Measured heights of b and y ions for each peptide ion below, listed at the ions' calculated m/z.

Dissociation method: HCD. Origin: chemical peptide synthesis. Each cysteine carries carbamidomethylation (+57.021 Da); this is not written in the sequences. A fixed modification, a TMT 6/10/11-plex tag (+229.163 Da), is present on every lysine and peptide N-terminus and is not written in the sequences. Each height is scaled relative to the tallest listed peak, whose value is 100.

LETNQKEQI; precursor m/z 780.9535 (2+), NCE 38
343.254; 83 <b1+>
472.297; 92 <b2+>
573.345; 40 <b3+>
586.856; 51 <b6++>
651.377; 100 <b7++>
687.387; 33 <b4+>
715.406; 79 <b8++>
746.461; 36 <y4+>
815.446; 35 <b5+>
874.520; 15 <y5+>
988.562; 29 <y6+>
1089.610; 36 <y7+>
1218.653; 47 <y8+>

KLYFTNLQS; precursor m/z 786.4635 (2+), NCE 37
106.050; 3 <y1+>
234.108; 7 <y2+>
505.826; 36 <b4++>
556.349; 49 <b5++>
587.428; 20 <b1+>
613.371; 100 <b6++>
669.913; 17 <b7++>
700.512; 10 <b2+>
733.942; 4 <b8++>
863.576; 10 <b3+>
1010.644; 6 <b4+>
1111.692; 4 <b5+>
1225.734; 10 <b6+>
1338.819; 1 <b7+>

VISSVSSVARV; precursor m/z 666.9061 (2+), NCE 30
274.187; 5 <y2+>
329.239; 100 <b1+>
345.224; 5 <y3+>
442.323; 34 <b2+>
529.355; 19 <b3+>
531.325; 4 <y5+>
608.367; 77 <b10++>
616.387; 10 <b4+>
618.357; 14 <y6+>
715.455; 14 <b5+>
717.425; 7 <y7+>
802.487; 10 <b6+>
804.457; 14 <y8+>
889.519; 19 <b7+>
891.489; 51 <y9+>
988.588; 9 <b8+>
1004.573; 82 <y10+>
1059.625; 11 <b9+>